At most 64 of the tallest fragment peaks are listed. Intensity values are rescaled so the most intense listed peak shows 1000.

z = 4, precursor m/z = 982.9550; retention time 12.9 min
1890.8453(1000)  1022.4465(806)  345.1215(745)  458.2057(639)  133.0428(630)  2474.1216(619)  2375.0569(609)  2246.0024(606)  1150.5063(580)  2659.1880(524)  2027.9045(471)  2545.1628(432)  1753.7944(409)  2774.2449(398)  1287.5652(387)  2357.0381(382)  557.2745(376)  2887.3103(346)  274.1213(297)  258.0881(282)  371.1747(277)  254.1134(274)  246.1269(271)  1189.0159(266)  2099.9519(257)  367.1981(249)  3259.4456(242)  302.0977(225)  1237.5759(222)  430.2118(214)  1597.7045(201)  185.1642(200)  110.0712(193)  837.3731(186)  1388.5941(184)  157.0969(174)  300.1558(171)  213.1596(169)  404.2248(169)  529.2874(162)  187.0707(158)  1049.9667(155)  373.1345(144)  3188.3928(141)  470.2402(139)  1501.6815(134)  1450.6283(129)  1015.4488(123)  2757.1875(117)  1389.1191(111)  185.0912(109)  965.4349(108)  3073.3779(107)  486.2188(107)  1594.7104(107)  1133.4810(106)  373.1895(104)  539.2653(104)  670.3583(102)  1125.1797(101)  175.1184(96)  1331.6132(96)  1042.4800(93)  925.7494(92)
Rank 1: SPC(cam)IVLADADLDNAVEFAHHGVFYHQGQC(cam)C(cam)IAASR (confidence 0.99)
Modified residues: carbamidomethylation on C3, carbamidomethylation on C29 and carbamidomethylation on C30
Calculated monoisotopic mass: 3927.7879 Da
Precursor error: +0.7 ppm
Explained intensity: 89%
Cleavages seen: 28 of 34
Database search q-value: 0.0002
Neutral mass: 3927.791 Da
Order taken from the database: S1-P2, G21-V22, C29-I31, A32-S34
Annotated peaks: imm. H = 110.0712, imm. C(cam) = 133.0428, a2 = 157.0969, y1 = 175.1184, b2 = 185.0912, int IV-CO = 185.1642, int AD = 187.0707, int IV = 213.1596, int C(cam)I-CO = 246.1269, int PC(cam) = 258.0881, int C(cam)I = 274.1213, int LAD = 300.1558, int DAD = 302.0977, b3 = 345.1215, int PC(cam)I = 371.1747, int ADAD = 373.1345, int C(cam)IV = 373.1895, y4 = 404.2248, a4 = 430.2118, b4 = 458.2057, int PC(cam)IV = 470.2402, b5-H2O = 539.2653, b5 = 557.2745, b6 = 670.3583, y7 = 837.3731, y8 = 965.4349, y9 = 1022.4465, b10 = 1042.4800, y18^2 = 1049.9667, y10-NH3 = 1133.4810, y10 = 1150.5063, y21^2 = 1237.5759, y11 = 1287.5652, y12 = 1450.6283, y26^2 = 1501.6815, y28^2 = 1594.7104, y13 = 1597.7045, y15 = 1753.7944, y16 = 1890.8453, y17 = 2027.9045, y19 = 2246.0024, y20-H2O = 2357.0381, y20 = 2375.0569, y21 = 2474.1216, y22 = 2545.1628, y23 = 2659.1880, y24-NH3 = 2757.1875, y24 = 2774.2449, y25 = 2887.3103, y27 = 3073.3779, y28 = 3188.3928, y29 = 3259.4456

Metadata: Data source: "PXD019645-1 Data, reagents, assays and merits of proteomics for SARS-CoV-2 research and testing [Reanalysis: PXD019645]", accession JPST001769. Cleaved with trypsin. Note that the instrument was Orbitrap Fusion Lumos.